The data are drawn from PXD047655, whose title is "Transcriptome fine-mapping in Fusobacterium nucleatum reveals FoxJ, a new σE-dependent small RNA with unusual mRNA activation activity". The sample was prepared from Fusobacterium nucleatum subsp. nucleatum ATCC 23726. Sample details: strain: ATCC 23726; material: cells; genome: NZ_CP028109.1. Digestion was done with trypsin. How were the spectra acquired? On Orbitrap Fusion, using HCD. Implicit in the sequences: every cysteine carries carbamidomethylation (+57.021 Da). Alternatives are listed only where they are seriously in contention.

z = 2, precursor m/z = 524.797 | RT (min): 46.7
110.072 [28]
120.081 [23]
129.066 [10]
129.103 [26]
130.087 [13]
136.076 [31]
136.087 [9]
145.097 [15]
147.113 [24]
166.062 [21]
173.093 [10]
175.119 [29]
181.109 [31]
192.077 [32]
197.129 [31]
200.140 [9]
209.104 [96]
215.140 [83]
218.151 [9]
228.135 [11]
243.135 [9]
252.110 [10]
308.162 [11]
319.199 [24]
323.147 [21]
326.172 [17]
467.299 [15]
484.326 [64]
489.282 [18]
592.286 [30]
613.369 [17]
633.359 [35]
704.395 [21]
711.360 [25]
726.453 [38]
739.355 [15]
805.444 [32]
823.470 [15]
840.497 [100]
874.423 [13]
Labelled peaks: y1 +R (175.119), y4 +PIV (484.326), y5 +E (613.369), y6 +L (726.453), y7 +N (840.497), y8^2 +H (489.282), b2 +AH (209.104), b3 +N (323.147), y4-17 (467.299), y7-17 (823.470), a2 (181.109), internal-NL-28 (200.140), internal-NL (228.135), internal-HN (252.110), imm. H (110.072)
Sequence: AHNLEPIVR
Confidence: confident
Calculated monoisotopic mass: 1047.5825 Da | Share of listed intensity explained: 47% | Bonds covered: 6 of 8 | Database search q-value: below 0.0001 | Source protein: RNA-binding protein, YhbY family (HMPREF0397_1142, D5RD57) | Residues: 13-21 | Observed mass: 1047.579 Da | Order not shown by the fragments: P6-V8
Probably mixed in: EITASNITAK, 2+, precursor 524.29. Ions: y1 (147.113), y2 (218.151), b2 (243.135), y3 (319.199), y6 (633.359), y7 (704.395), y8 (805.444)